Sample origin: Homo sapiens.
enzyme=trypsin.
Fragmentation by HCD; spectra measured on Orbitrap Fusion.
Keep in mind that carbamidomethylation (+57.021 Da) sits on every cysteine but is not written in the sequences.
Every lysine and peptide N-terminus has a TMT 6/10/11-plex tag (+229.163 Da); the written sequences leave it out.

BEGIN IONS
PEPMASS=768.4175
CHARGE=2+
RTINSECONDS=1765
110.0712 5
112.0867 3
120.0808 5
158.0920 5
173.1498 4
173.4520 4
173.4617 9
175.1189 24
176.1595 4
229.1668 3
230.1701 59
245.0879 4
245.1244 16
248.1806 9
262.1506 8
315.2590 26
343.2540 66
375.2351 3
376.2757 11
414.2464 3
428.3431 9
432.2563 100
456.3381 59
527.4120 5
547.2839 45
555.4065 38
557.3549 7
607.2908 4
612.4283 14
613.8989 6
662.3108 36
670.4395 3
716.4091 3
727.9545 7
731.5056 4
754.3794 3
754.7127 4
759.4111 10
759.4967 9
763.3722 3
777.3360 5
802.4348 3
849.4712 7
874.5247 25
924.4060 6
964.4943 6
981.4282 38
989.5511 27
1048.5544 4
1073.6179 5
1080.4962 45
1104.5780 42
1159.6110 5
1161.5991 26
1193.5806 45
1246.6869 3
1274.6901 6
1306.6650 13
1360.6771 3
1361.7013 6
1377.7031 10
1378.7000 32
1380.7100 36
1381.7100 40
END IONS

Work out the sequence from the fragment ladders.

The precursor appears at m/z 768.4175 with charge 2+; its neutral mass is 1534.820 Da.

Take water plus a proton (19.018) as the start and read the y series from the C-terminus:
y1 175.1189: +156.1011 = R
y2 262.1506: +87.0317 = S
y3 375.2351: +113.0845 = L/I
y4 432.2563: +57.0212 = G
y5 547.2839: +115.0276 = D
y6 662.3108: +115.0269 = D
y7 777.3360: +115.0252 = D
y8 924.4060: +147.0700 = F
y9 981.4282: +57.0222 = G
y10 1080.4962: +99.0680 = V
y11 1193.5806: +113.0844 = L/I
Step from the last y ion to MH+: 342.25 = L/I with the terminal +229.16

The b-ion series, read from the N-terminus, with a start of 1.007 (one proton):
b1 343.2540: +342.2467 = L/I with the terminal +229.16
b2 456.3381: +113.0841 = L/I
b3 555.4065: +99.0684 = V
b4 612.4283: +57.0218 = G
b5 759.4967: +147.0684 = F
b6 874.5247: +115.0280 = D
b7 989.5511: +115.0264 = D
b8 1104.5780: +115.0269 = D
b9 1161.5991: +57.0211 = G
b10 1274.6901: +113.0910 = L/I
Whole peptide (MH+, less water) minus the last b ion: 243.13 = tentatively R + S, order unknown

The peptide that matches is LIVGFDDDGISR, with a calculated mass of 1534.819 Da. The steps do not tell L from I, so the letters chosen there are not shown by the ladders.

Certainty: 99%
Fragment annotation:
- 112.0867: immonium R-NH3
- 120.0808: immonium F
- 158.0920: y1-NH3+
- 175.1189: y1+
- 230.1701: whole tag
- 245.1244: y2-NH3+
- 262.1506: y2+
- 315.2590: a1+
- 343.2540: b1+
- 375.2351: y3+
- 414.2464: y4-H2O+
- 428.3431: a2+
- 432.2563: y4+
- 456.3381: b2+
- 527.4120: a3+
- 547.2839: y5+
- 555.4065: b3+
- 612.4283: b4+
- 662.3108: y6+
- 731.5056: a5+
- 759.4111: precursor-H2O++
- 759.4967: b5+
- 777.3360: y7+
- 874.5247: b6+
- 924.4060: y8+
- 981.4282: y9+
- 989.5511: b7+
- 1080.4962: y10+
- 1104.5780: b8+
- 1161.5991: b9+
- 1193.5806: y11+
- 1246.6869: a10+
- 1274.6901: b10+